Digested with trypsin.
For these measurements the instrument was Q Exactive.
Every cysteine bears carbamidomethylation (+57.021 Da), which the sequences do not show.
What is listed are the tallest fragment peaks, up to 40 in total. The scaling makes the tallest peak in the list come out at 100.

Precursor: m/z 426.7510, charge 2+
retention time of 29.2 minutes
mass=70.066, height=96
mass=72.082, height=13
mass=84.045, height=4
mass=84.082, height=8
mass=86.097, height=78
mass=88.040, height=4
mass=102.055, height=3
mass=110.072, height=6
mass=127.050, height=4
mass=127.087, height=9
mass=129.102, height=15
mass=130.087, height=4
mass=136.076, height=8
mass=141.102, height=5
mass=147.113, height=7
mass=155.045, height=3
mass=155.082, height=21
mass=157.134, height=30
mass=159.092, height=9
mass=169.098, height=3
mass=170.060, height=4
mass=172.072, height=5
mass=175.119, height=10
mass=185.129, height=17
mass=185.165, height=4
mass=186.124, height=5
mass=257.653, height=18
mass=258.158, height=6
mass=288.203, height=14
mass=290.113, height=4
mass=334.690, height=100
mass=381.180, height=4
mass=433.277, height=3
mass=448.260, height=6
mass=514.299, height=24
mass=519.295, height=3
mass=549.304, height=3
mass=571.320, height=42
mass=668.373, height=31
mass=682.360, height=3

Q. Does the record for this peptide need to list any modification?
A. No, none to report.

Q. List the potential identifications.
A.
- LAPGPELR [0.99]

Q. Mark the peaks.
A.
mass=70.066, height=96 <immonium P>
mass=72.082, height=13 <unassigned>
mass=84.045, height=4 <immonium E-H2O>
mass=84.082, height=8 <unassigned>
mass=86.097, height=78 <immonium L/I>
mass=88.040, height=4 <unassigned>
mass=102.055, height=3 <immonium E>
mass=110.072, height=6 <unassigned>
mass=127.050, height=4 <unassigned>
mass=127.087, height=9 <internal-PG-CO>
mass=129.102, height=15 <unassigned>
mass=130.087, height=4 <unassigned>
mass=136.076, height=8 <unassigned>
mass=141.102, height=5 <internal-AP-CO>
mass=147.113, height=7 <unassigned>
mass=155.045, height=3 <unassigned>
mass=155.082, height=21 <internal-PG>
mass=157.134, height=30 <a2>
mass=159.092, height=9 <unassigned>
mass=169.098, height=3 <internal-AP>
mass=170.060, height=4 <unassigned>
mass=172.072, height=5 <unassigned>
mass=175.119, height=10 <y1>
mass=185.129, height=17 <b2>
mass=185.165, height=4 <unassigned>
mass=186.124, height=5 <unassigned>
mass=257.653, height=18 <y4²⁺>
mass=258.158, height=6 <unassigned>
mass=288.203, height=14 <y2>
mass=290.113, height=4 <unassigned>
mass=334.690, height=100 <y6²⁺>
mass=381.180, height=4 <internal-PGPE>
mass=433.277, height=3 <unassigned>
mass=448.260, height=6 <unassigned>
mass=514.299, height=24 <y4>
mass=519.295, height=3 <unassigned>
mass=549.304, height=3 <unassigned>
mass=571.320, height=42 <y5>
mass=668.373, height=31 <y6>
mass=682.360, height=3 <unassigned>

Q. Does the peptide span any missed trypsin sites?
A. Missed sites: 0.